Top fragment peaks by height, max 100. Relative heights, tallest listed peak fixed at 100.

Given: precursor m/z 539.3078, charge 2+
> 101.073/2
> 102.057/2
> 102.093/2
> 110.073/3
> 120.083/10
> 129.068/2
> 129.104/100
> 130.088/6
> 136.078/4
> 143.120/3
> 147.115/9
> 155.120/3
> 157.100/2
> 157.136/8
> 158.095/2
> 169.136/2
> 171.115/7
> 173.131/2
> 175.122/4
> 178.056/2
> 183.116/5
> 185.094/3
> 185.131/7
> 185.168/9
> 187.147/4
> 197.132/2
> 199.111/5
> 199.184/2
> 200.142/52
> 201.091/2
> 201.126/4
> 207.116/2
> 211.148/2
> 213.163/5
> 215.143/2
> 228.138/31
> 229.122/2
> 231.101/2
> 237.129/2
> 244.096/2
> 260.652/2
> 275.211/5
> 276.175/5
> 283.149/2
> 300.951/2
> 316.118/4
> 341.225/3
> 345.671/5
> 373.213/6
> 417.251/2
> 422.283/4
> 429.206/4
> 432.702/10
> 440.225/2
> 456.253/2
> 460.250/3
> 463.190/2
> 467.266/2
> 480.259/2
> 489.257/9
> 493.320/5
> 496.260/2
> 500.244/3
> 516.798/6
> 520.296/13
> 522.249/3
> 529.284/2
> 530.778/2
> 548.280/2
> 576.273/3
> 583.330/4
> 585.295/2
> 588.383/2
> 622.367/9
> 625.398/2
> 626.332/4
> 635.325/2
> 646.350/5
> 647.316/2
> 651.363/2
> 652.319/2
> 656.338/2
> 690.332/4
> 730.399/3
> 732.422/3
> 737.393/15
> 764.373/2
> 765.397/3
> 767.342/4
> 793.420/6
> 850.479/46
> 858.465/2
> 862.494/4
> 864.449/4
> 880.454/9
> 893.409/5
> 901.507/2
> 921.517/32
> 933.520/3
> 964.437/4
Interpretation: (cam)-VALDEAFKK
Match probability: 0.85
Other candidates: another sequence or form, 0.15
Modifications: carbamidomethylation on the N-terminus
Molecular formula: C49H80N12O15
Monoisotopic mass: 1076.5866 Da
Intensity explained: 60%
Bonds covered: 8 of 8
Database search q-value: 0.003
Protein match: Trigger factor (tig, A0A1D2L5E3)
Location: 26-34
Observed mass: 1076.601 Da
Ion assignments: y1 = 147.12; y2 = 275.21; y3 = 422.28; y4 = 493.32; y5 = 622.37; y6 = 737.39; y7 = 850.48; y8 = 921.52; b1 = 157.10; b2 = 228.14; b3 = 341.23; b4 = 456.25; b5 = 585.30; b6 = 656.34; y1-NH3 = 130.09; a1 = 129.10; a2 = 200.14; internal AL-CO = 157.14; internal AL = 185.13; internal EA = 201.09; internal LD-CO = 201.13; internal LD = 229.12; internal FK = 276.18; internal DEA = 316.12; internal ALDE = 429.21; internal DEAF = 463.19; imm. E = 102.06; imm. F = 120.08

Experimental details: Experimental condition: material: bacterial cells; medium: meat simulation medium; time: exponential growth phase. The proteins underwent trypsin digestion. Which instrument and fragmentation? Q Exactive HF-X and HCD.